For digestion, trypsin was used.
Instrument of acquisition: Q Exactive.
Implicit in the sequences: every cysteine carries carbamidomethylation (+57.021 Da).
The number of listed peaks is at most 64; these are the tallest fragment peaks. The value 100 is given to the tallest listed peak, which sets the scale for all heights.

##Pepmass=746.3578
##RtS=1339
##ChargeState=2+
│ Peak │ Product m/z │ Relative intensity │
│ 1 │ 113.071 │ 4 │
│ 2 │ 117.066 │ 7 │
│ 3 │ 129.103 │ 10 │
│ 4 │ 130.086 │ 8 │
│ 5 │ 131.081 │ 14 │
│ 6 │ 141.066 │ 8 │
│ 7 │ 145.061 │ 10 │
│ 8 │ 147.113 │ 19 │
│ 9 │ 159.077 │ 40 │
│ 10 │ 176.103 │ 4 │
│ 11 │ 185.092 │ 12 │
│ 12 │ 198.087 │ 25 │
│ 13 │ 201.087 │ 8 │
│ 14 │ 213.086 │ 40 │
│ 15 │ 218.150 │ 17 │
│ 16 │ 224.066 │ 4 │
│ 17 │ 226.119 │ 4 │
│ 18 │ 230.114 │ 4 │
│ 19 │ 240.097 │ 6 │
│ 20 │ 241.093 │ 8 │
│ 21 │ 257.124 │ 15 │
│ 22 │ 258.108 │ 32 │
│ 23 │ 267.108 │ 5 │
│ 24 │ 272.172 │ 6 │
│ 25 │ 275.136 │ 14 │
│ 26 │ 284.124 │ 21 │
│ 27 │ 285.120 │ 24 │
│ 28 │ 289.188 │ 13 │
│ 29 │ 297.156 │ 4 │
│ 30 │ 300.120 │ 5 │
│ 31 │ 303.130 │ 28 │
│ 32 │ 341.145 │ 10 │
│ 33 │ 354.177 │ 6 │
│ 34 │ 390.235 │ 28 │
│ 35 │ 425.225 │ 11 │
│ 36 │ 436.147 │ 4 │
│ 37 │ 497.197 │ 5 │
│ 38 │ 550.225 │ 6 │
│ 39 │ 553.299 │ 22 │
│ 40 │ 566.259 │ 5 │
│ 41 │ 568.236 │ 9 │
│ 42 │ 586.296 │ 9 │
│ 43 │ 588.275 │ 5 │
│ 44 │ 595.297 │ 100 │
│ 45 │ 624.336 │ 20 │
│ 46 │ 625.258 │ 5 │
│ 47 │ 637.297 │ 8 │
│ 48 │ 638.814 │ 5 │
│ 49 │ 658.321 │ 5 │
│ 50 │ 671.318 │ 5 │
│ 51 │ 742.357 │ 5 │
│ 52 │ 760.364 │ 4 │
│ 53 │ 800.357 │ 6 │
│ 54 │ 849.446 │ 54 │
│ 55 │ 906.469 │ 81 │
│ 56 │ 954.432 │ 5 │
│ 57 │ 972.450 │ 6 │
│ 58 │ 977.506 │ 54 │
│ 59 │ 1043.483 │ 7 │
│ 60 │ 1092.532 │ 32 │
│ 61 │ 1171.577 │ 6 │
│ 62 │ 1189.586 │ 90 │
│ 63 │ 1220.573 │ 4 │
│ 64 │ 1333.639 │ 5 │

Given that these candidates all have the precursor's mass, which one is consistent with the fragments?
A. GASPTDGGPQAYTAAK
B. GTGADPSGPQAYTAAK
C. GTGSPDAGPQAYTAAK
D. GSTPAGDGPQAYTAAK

C, sequence GTGSPDAGPQAYTAAK. Matched b and y ions by option: 10 for A, 12 for B, 17 for C and 10 for D.

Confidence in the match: confident
Ions assigned: 117.066 (internal-GS-CO) | 129.103 (y_1-H2O) | 130.086 (y_1-NH3) | 131.081 (a_2) | 141.066 (b_2-H2O) | 145.061 (internal-GS) | 147.113 (y_1) | 159.077 (b_2) | 185.092 (internal-SP) | 198.087 (b_3-H2O) | 213.086 (internal-PD) | 218.150 (y_2) | 226.119 (internal-PQ) | 275.136 (a_4) | 284.124 (internal-PDA) | 285.120 (b_4-H2O) | 289.188 (y_3) | 297.156 (internal-PQA) | 300.120 (internal-SPD) | 303.130 (b_4) | 341.145 (internal-PDAG) | 354.177 (internal-AGPQ) | 390.235 (y_4) | 425.225 (y_8++) | 497.197 (b_6-H2O) | 553.299 (y_5) | 566.259 (internal-PDAGPQ) | 568.236 (b_7-H2O) | 586.296 (y_12-H2O++) | 595.297 (y_12++) | 624.336 (y_6) | 625.258 (b_8-H2O) | 638.814 (y_13++) | 658.321 (y_14-H2O++) | 849.446 (y_8) | 906.469 (y_9) | 977.506 (y_10) | 1092.532 (y_11) | 1171.577 (y_12-H2O) | 1189.586 (y_12) | 1333.639 (y_14)